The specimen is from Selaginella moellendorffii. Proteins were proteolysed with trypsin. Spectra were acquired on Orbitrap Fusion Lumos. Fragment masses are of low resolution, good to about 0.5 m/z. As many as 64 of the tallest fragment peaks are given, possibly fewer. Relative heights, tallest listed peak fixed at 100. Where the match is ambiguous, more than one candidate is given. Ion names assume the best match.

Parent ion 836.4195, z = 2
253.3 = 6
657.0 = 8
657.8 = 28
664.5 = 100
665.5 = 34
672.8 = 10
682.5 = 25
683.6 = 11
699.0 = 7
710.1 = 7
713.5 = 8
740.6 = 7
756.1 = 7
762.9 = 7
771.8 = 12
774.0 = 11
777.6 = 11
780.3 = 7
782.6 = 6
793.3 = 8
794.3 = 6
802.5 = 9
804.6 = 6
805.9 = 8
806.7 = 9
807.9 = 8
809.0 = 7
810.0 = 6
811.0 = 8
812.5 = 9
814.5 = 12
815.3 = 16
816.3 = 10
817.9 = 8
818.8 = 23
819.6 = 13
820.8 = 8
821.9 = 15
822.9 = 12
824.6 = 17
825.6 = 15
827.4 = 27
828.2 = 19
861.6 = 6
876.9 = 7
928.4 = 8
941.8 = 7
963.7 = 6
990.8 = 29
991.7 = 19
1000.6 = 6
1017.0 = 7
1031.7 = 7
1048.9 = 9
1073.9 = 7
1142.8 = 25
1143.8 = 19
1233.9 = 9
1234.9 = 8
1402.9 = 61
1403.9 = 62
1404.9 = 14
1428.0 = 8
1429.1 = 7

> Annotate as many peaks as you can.
682.5 (y5) | 1142.8 (y9) | 1402.9 (y11) | 780.3 (y12^2) | 861.6 (b7) | 990.8 (b8) | 1233.9 (b10) | 664.5 (y5-18) | 253.3 (b2-17) | 827.4 (parent-18^2) | 665.5 (y5-18 M+1) | 683.6 (y5 M+1) | 991.7 (b8 M+1) | 1143.8 (y9 M+1) | 1234.9 (b10 M+1) | 1403.9 (y11 M+1)

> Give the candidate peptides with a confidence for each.
IRPYPSFEGWYTR [0.99]

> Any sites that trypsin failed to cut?
No.

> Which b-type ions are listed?
b7, b8 and b10.

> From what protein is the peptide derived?
AttH domain-containing protein (SELMODRAFT_437910, D8QRV9), residues 80 to 92; the same sequence is also encoded elsewhere (other genes: 1).